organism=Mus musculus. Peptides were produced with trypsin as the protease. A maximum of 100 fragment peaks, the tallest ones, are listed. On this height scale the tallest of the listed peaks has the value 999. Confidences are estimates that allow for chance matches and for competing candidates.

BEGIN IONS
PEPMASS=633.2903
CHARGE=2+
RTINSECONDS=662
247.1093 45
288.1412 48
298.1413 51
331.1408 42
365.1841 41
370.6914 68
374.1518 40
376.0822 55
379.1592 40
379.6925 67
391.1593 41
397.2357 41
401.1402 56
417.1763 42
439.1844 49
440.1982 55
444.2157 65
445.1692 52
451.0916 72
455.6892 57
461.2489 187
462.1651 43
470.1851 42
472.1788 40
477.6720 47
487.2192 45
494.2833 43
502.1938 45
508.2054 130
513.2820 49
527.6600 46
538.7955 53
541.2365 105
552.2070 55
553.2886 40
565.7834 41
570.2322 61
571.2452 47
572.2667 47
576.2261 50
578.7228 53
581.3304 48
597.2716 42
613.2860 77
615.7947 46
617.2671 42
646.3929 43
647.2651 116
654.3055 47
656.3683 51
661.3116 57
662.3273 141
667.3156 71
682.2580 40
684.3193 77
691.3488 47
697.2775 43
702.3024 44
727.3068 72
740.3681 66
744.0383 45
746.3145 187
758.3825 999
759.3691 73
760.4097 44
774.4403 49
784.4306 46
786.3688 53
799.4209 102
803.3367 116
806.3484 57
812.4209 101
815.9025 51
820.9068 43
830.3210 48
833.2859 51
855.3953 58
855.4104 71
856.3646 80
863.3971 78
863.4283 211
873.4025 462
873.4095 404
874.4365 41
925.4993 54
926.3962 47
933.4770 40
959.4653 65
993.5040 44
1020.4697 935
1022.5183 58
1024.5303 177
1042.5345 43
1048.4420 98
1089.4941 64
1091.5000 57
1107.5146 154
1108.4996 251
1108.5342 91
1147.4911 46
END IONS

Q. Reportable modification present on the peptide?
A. The answer is yes: carbamidomethylation on the N-terminus.

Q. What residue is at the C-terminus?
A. The residue is lysine (K).

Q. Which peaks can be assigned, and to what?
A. 461.25 y4 | 758.38 y7 | 379.69 y7 2+ | 873.41 y8 | 1020.47 y9 | 1107.51 y10 | 508.21 b4 | 1048.44 b9 | 444.22 y4-NH3 | 740.37 y7-H2O | 370.69 y7-H2O 2+ | 855.40 y8-H2O | 1089.49 y10-H2O | 365.18 a3 | 298.14 PAE internal | 541.24 PAEWG internal

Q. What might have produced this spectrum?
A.
* (+57.02)-TSFDPAEWGAK (85%)

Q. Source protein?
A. Sperm surface protein Sp17 (Spa17, Q62252), residues 53 to 63.